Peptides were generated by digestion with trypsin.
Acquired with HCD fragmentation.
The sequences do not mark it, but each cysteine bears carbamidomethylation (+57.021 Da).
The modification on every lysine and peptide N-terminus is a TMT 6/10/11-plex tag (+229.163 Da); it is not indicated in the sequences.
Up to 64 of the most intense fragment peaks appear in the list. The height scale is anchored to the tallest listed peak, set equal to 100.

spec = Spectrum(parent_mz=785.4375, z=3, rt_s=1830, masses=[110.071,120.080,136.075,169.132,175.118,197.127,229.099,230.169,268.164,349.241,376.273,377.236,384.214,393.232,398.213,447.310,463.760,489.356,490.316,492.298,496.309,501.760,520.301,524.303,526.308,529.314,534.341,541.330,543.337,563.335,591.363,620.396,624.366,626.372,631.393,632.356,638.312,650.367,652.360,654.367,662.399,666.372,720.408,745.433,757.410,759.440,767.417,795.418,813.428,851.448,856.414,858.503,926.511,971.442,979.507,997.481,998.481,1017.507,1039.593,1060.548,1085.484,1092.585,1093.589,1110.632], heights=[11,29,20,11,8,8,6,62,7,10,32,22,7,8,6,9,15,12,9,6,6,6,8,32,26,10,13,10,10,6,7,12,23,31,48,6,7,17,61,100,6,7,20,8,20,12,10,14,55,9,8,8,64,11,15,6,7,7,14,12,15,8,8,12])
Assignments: y1+ +K = 376.273 | y2+ +A = 447.310 | y3+ +S = 534.341 | y4+ +P = 631.393 | y5+ +N = 745.433 | y9+ = 1060.548 | b1+ +Y = 393.232 | b2+ +V = 492.298 | b3+ +A = 563.335 | b4+ +S = 650.367 | b5+ +Y = 813.428 | b6+ +L = 926.511 | b7+ +L = 1039.593 | b8+ +A = 1110.632 | b4-H2O+ = 632.356 | b5-H2O+ = 795.418 | immonium Y = 136.075 | tag ion = 230.169
Best match: YVASYLLAALGGNSNPSAK
Conf.: high, 99%
Lower-ranked matches: -
Elemental formula: C101[13C]8H174N24[15N]2O31
Monoisotopic mass: 2353.3047 Da
Bond coverage: 14 of 18
Stretches of unproven order: A9-L10, G11-S14